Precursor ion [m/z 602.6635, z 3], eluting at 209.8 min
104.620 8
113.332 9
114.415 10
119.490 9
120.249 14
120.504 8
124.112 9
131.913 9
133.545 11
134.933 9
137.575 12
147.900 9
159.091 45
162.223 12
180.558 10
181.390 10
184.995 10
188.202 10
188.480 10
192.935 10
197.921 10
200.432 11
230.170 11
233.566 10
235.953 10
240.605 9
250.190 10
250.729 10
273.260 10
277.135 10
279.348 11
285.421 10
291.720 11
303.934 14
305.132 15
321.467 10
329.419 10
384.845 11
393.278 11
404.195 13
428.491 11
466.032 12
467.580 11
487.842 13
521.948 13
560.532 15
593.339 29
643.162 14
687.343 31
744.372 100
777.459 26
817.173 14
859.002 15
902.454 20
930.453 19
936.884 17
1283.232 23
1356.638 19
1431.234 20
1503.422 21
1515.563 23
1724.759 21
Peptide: (tmt)-LDNDGWVALAVFTR, 0.90
Modifications: a TMT 6/10/11-plex tag on the N-terminus; Monoisotopic mass: 1804.9675 Da; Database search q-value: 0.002; Protein's organism: Mytilus galloprovincialis; Neutral mass: 1804.969 Da; Residues the ladder does not order: L1-D4, A8-L9, A10-R14
Ion assignments: 159.091 is imm(W) | 230.170 is tag ion | 593.339 is y5 | 687.343 is b4 | 744.372 is b5 | 777.459 is y7 | 902.454 is a6 | 930.453 is b6

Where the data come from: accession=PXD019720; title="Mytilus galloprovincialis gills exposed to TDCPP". Species of origin: Mytilus galloprovincialis. The sample: run type: fraction series; material: gills; mixed conditions: control, solvent control (acetone) and TDCPP 10 µg/L at 7 and 28 days; extract: high pH reversed-phase peptide fraction; fraction: fraction 7. Digest: trypsin. Instrument used: LTQ Orbitrap Elite.